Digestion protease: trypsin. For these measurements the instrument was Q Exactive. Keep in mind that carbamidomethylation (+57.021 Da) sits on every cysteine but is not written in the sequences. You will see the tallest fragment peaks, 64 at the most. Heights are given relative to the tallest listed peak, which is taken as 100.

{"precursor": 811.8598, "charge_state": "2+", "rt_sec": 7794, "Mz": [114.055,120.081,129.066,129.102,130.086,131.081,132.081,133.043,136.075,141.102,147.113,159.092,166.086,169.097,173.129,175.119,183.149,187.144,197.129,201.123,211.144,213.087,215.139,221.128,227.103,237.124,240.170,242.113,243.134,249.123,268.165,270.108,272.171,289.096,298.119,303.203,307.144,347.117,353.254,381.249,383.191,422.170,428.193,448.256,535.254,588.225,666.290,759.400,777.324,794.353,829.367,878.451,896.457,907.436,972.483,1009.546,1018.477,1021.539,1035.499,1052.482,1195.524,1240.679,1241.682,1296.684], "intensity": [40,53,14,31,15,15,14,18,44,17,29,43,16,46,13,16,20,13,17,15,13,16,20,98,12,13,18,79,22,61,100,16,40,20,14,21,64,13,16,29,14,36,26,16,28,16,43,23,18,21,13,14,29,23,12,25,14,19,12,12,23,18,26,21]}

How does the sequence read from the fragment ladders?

The neutral mass of the precursor (m/z 811.8598, 2+) is 1621.705 Da.

y ions read from the C-terminal end; the starting point is water plus a proton (19.018):
y1 147.113: +128.095 = K
y2 307.144: +160.031 = C(+57.02)
y3 422.170: +115.026 = D
y4 535.254: +113.084 = L/I
y5 666.290: +131.036 = M
y6 794.353: +128.063 = Q
y7 907.436: +113.083 = L/I
y8 1035.499: +128.063 = Q
y9 1195.524: +160.025 = C(+57.02)
The gap from the last y ion to the whole peptide (MH+) is 427.19, which corresponds to an open gap

The b-ion series, read from the N-terminus, with a start of 1.007 (one proton):
b1 114.055: +113.048 = A with the terminal +42.01
b2 242.113: +128.058 = Q
b3 428.193: +186.080 = W
b4 588.225: +160.032 = C(+57.02)
b6 829.367: +241.142 = a gap that could be L/I + Q

It matches [Acetyl]-AQWCQLQMLDCK, which is 1621.705 Da by calculation. Telling L from I takes more than these masses.

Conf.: 0.99
Fragment matches: b1 114.055, y1-H2O 129.102, y1-NH3 130.086, C(cam) immonium 133.043, y1 147.113, W immonium 159.092, b2 242.113, y2 307.144, y3 422.170, b3 428.193, y4 535.254, b4 588.225, y5 666.290, y6-NH3 777.324, y6 794.353, b6 829.367, y7 907.436, y8-NH3 1018.477, y8 1035.499, y9 1195.524